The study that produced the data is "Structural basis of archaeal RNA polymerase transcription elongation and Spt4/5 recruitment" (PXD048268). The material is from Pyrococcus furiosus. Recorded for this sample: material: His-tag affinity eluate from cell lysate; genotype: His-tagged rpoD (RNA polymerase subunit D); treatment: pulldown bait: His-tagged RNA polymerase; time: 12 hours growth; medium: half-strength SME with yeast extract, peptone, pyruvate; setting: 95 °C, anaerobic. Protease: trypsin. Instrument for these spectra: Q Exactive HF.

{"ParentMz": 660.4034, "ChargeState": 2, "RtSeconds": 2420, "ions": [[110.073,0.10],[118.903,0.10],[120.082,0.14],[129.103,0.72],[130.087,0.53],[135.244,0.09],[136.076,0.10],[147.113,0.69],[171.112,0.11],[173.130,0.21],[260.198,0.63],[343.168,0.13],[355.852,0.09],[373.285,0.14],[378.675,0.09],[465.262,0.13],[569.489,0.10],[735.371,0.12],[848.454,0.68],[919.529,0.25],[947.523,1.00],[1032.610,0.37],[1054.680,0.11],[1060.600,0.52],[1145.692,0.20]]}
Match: M(+15.99)TESLKLKLIK (prob. 0.90)
PTMs: oxidation on M1 | Chemical formula: C59H110N14O17S | Calculated mass: 1318.7894 Da | Mass error: +2.1 ppm | Matched intensity: 69% | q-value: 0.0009 | Organism: Pyrococcus furiosus | Observed mass: 1318.792 Da | Stretches of unproven order: M1-K8
Peak annotations: {"y(1)": 147.113, "y(2)": 260.198, "y(3)": 373.285, "b(8)": 947.523, "b(9)": 1060.600, "y(1)-H2O": 129.103, "y(1)-NH3": 130.087, "y(9)-NH3": 1054.680, "b(8)-H2O++": 465.262, "a(8)": 919.529, "a(9)": 1032.610}